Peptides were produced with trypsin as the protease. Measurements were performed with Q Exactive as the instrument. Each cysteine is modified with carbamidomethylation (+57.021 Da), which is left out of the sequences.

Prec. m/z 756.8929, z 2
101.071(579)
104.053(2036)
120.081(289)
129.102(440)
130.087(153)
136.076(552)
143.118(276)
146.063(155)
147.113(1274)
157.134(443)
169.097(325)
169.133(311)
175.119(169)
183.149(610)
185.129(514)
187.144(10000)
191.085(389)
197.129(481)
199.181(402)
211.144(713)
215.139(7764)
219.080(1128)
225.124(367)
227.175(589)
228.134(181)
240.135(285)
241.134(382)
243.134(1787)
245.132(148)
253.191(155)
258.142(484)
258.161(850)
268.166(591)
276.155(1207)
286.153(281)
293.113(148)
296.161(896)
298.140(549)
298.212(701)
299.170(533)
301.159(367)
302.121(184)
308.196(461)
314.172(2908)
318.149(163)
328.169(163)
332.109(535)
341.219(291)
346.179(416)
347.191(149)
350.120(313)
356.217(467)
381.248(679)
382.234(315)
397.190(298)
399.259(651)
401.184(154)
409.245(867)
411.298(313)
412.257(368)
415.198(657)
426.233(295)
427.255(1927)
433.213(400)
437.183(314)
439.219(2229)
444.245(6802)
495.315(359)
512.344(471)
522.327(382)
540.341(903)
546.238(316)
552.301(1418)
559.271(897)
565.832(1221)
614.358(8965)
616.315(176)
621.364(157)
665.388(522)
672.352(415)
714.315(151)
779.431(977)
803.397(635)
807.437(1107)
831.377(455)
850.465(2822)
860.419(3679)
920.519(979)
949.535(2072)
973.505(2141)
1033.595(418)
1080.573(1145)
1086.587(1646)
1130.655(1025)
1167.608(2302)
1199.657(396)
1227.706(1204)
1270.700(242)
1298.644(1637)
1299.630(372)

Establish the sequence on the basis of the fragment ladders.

The precursor ion (m/z 756.8929, charge 2+) has a neutral mass of 1511.771 Da.

For the y series, read from the C-terminus and start from water plus a proton (19.018):
y1 147.113: +128.095 = K
y2 276.155: +129.042 = E
y3 439.219: +163.064 = Y
y4 552.301: +113.082 = L/I
y5 665.388: +113.087 = L/I
y6 779.431: +114.043 = N
y7 850.465: +71.034 = A
y8 949.535: +99.070 = V
y9 1080.573: +131.038 = M
y10 1167.608: +87.035 = S
y11 1298.644: +131.036 = M
MH+ minus the last y ion: 214.13 = a gap that could be L/I + T

b series, N-terminal residue first, counted from a proton (1.007):
b2 215.139: +214.132 = a gap that could be L/I + T
b3 346.179: +131.040 = M
b4 433.213: +87.034 = S

What the steps support is [gap 214.132]MSMVANLLYEK; they leave the rest open. Mass does not tell L from I, so L stands for either.

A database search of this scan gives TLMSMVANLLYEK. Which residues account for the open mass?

214.132: TL, 214.132 by calculation
Calculated mass 1511.773 Da; observed 1511.771 Da.

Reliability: 0.99
Peak annotations:
m/z 187.14: a2
m/z 215.14: b2
m/z 850.47: y7
m/z 1167.61: y10
m/z 439.22: y3
m/z 949.54: y8
m/z 104.05: imm(M)
m/z 1298.64: y11
m/z 552.30: y4
m/z 147.11: y1
m/z 276.16: y2
m/z 1080.57: y9
m/z 219.08: int. MS
m/z 779.43: y6
m/z 415.20: b4-H2O
m/z 227.18: int. LL
m/z 136.08: imm(Y)
m/z 332.11: int. MSM-H2O
m/z 299.17: int. ANL
m/z 665.39: y5
m/z 258.14: y2-H2O
m/z 197.13: b2-H2O
m/z 831.38: b8-NH3
m/z 129.10: y1-H2O
m/z 346.18: b3
m/z 199.18: int. LL-CO
m/z 433.21: b4
m/z 191.09: int. MS-CO
m/z 412.26: int. ANLL
m/z 546.24: b5-H2O
m/z 350.12: int. MSM
m/z 341.22: int. NLL
m/z 228.13: int. NL
m/z 318.15: int. SMV
m/z 328.17: b3-H2O
m/z 130.09: y1-NH3
m/z 245.13: int. LM
m/z 293.11: int. YE